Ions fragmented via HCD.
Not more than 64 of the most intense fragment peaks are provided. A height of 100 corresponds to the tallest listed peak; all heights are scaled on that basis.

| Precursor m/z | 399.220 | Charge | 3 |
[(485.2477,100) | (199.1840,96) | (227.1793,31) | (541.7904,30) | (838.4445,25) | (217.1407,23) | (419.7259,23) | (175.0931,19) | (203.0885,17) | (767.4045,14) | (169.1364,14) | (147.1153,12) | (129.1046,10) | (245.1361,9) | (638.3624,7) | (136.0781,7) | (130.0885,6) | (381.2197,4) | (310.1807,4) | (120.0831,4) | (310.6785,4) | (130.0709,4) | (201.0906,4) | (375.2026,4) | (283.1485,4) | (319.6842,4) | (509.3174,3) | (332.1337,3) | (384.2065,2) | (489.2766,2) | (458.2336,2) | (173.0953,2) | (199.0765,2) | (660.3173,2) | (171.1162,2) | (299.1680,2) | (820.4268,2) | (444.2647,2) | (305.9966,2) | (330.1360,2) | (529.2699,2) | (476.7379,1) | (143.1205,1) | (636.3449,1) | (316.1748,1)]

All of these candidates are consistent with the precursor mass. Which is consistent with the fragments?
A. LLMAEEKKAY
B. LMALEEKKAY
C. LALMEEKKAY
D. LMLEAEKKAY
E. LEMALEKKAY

Candidate A, LLMAEEKKAY.

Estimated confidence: 99%
Explained peaks: 485.2477 y8^2+, 199.1840 a2, 227.1793 b2, 541.7904 y9^2+, 838.4445 y7, 217.1407 int(LM-28), 419.7259 y7^2+, 175.0931 int(MA-28), 203.0885 int(MA), 767.4045 y6, 245.1361 int(LM), 638.3624 y5, 136.0781 Imm-Y, 381.2197 y3, 310.6785 y5-18^2+, 201.0906 int(AE), 375.2026 y6-18^2+, 319.6842 y5^2+, 509.3174 y4, 332.1337 int(MAE), 384.2065 y6^2+, 458.2336 int(AEEK), 173.0953 int(AE-28), 820.4268 y7-18, 330.1360 int(AEE), 476.7379 y8-17^2+, 316.1748 int(LMA)